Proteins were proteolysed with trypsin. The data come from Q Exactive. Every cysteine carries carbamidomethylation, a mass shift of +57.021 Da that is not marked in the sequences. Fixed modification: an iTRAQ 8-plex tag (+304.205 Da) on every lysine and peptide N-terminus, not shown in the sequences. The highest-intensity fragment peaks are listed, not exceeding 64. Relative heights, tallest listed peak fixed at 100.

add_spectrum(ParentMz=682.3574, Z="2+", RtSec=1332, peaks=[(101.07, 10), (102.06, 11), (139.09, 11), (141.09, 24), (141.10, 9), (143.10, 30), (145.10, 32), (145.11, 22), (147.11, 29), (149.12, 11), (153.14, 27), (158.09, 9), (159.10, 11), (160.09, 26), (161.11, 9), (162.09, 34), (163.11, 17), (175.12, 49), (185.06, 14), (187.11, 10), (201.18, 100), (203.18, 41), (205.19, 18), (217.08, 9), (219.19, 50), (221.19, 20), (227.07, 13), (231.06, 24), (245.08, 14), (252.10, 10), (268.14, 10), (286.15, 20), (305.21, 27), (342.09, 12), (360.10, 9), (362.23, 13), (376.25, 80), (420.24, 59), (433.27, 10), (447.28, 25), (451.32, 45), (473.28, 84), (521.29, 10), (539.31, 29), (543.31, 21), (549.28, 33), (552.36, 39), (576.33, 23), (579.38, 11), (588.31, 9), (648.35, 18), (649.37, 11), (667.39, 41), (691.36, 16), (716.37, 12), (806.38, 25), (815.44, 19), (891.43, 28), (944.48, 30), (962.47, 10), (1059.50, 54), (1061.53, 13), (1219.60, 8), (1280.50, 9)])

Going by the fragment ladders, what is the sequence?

Precursor (2+) at m/z 682.3574: neutral mass 1362.700 Da.

y ions read from the C-terminal end; the starting point is water plus a proton (19.018):
y1 175.12: +156.10 = R
y ion 473.28: +298.16 = residues left unassigned
y ion 588.31: +115.03 = maybe D
y ion 716.37: +128.06 = Q
y ion 815.44: +99.07 = V
y ion 944.48: +129.04 = E
From the last y ion to the intact peptide (MH+): 419.23 = D with the terminal +304.21

For the b series, read from the N-terminus and start from a proton (1.007):
b1 420.24: +419.23 = D with the terminal +304.21
b2 549.28: +129.04 = E
b3 648.35: +99.07 = V
b5 891.43: +243.08 = a gap that fits D + Q, or E + N (order open)
b6 962.47: +71.04 = A
b7 1061.53: +99.06 = V
The gap from the last b ion to the whole peptide (MH+, less water) is 284.17, which corresponds to a gap that fits Q + R (order open)

Between the cleavages of b 1061.53 and y 175.12, by the precursor mass: 128.06 = Q

From these steps alone: DEVQ<gap 115.03>AVQR.

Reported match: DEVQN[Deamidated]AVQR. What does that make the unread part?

N[Deamidated] weighs 115.027, for the gap of 115.03.
Its calculated mass is 1362.705 Da, and the precursor gives 1362.700.

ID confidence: confident, 99%
Identified fragments: 101.07 [Q immonium] | 102.06 [E immonium] | 158.09 [y_1-NH3] | 175.12 [y_1] | 286.15 [y_2-NH3] | 305.21 [whole tag] | 420.24 [b_1] | 473.28 [y_4] | 521.29 [a_2] | 549.28 [b_2] | 588.31 [y_5] | 648.35 [b_3] | 716.37 [y_6] | 815.44 [y_7] | 891.43 [b_5] | 944.48 [y_8] | 962.47 [b_6] | 1061.53 [b_7]